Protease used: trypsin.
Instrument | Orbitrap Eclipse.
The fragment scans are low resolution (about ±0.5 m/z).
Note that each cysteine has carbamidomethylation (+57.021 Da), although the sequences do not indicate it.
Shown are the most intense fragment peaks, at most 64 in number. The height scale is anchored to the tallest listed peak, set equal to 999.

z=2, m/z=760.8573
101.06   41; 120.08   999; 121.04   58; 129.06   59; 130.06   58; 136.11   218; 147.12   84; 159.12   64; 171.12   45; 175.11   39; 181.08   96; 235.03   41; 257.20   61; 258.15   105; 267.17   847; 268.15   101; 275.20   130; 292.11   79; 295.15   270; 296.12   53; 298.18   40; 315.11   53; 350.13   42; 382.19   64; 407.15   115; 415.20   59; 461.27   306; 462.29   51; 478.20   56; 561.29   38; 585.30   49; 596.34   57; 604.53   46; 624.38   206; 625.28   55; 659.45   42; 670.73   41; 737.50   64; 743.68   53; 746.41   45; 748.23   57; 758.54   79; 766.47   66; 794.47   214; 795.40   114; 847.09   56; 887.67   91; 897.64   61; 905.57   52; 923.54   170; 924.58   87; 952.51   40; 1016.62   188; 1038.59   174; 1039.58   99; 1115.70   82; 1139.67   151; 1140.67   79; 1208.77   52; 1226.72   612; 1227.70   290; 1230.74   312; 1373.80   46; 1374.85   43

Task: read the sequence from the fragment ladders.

Precursor m/z = 760.8573, charge = 2+, neutral mass = 1519.700 Da.

y series (read from the C-terminus; start 19.018, water plus a proton):
y1 147.12: +128.10 = K/Q
y2 275.20: +128.08 = K/Q
y3 461.27: +186.07 = W
y4 624.38: +163.11 = Y
y5 737.50: +113.12 = L/I
y6 794.47: +56.97 = G
y7 923.54: +129.07 = E
y8 1038.59: +115.05 = D
y9 1139.67: +101.08 = T
y10 1226.72: +87.05 = S
y11 1373.80: +147.08 = F
From the last y ion to the intact peptide (MH+): 146.91 = F

b series (read from the N-terminus; start 1.007, a proton):
b2 295.15: +294.14 = tentatively F + F, or F + M(+15.99), or M + Y, or M(+15.99) + M(+15.99), order unknown
b3 382.19: +87.04 = S

This spectrum was matched to FFSTDEGLYWQK, which has a computed mass of 1519.698 Da. The steps do not tell L from I or K from Q, so the letters chosen there are not shown by the ladders.

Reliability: secure
Peak assignments:
129.06	y1-H2O
136.11	immonium Y
147.12	y1
159.12	immonium W
257.20	y2-H2O
258.15	y2-NH3
267.17	a2
275.20	y2
295.15	b2
382.19	b3
461.27	y3
561.29	y9-H2O^2
624.38	y4
625.28	y4 isotope
737.50	y5
766.47	b7-H2O
794.47	y6
795.40	y6 isotope
905.57	y7-H2O
923.54	y7
924.58	y7 isotope
1038.59	y8
1039.58	y8 isotope
1139.67	y9
1140.67	y9 isotope
1226.72	y10
1227.70	y10 isotope
1373.80	y11
1374.85	y11 isotope